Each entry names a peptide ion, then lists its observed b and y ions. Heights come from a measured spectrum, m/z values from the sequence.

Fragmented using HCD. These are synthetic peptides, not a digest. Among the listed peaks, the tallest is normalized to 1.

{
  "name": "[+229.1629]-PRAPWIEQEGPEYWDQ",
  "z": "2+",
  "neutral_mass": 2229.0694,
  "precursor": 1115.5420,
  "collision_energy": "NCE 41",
  "productMz": [147.076, 262.103, 448.183, 483.324, 554.361, 604.343, 651.414, 668.864, 697.375, 745.901, 810.423, 837.493, 950.577, 1079.620, 1207.678, 1336.721, 1393.743, 1619.838],
  "i": [0.49, 0.47, 0.07, 0.88, 0.41, 1.00, 0.09, 0.76, 0.97, 0.12, 0.35, 0.63, 0.45, 0.95, 0.27, 0.31, 0.37, 0.11],
  "annotation": ["y1", "y2", "y3", "b2", "b3", "b8^2", "b4", "b9^2", "b10^2", "b11^2", "b12^2", "b5", "b6", "b7", "b8", "b9", "b10", "b12"]
}

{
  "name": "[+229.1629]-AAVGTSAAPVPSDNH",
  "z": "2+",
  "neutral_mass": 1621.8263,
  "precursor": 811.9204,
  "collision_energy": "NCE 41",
  "productMz": [156.077, 270.120, 301.207, 372.244, 385.147, 471.313, 472.179, 528.334, 569.231, 629.382, 668.300, 716.414, 765.353, 787.451, 836.390, 858.488, 955.541, 1054.609],
  "i": [0.89, 0.24, 0.45, 0.78, 0.13, 0.57, 0.14, 0.36, 0.48, 0.40, 0.02, 0.73, 0.03, 0.84, 0.02, 1.00, 0.06, 0.09],
  "annotation": ["y1", "y2", "b1", "b2", "y3", "b3", "y4", "b4", "y5", "b5", "y6", "b6", "y7", "b7", "y8", "b8", "b9", "b10"]
}

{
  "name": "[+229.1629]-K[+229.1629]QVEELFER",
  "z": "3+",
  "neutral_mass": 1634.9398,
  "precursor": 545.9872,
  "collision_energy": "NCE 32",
  "productMz": [175.119, 226.119, 294.218, 304.162, 358.247, 407.781, 451.230, 472.302, 536.824, 564.314, 587.428, 593.366, 666.900, 693.357, 715.487, 731.421, 822.399, 921.468, 1049.526],
  "i": [0.59, 0.01, 0.13, 0.02, 0.18, 0.16, 0.04, 0.23, 1.00, 0.19, 0.02, 0.97, 0.55, 0.16, 0.02, 0.83, 0.19, 0.09, 0.12],
  "annotation": ["y1", "y3^2", "b1^2", "y2", "b2^2", "b3^2", "y3", "b4^2", "b5^2", "y4", "b1", "b6^2", "b7^2", "y5", "b2", "b8^2", "y6", "y7", "y8"]
}

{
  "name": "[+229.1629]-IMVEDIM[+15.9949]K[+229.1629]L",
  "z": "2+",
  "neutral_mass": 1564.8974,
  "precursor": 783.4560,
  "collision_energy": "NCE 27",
  "productMz": [343.254, 474.295, 489.360, 573.363, 636.395, 702.406, 717.909, 749.479, 817.433, 864.506, 930.517, 993.549, 1092.617, 1223.658],
  "i": [1.00, 0.48, 0.19, 0.40, 0.15, 0.32, 0.59, 0.61, 0.85, 0.22, 0.18, 0.18, 0.17, 0.32],
  "annotation": ["b1", "b2", "y2", "b3", "y3", "b4", "b8^2", "y4", "b5", "y5", "b6", "y6", "y7", "y8"]
}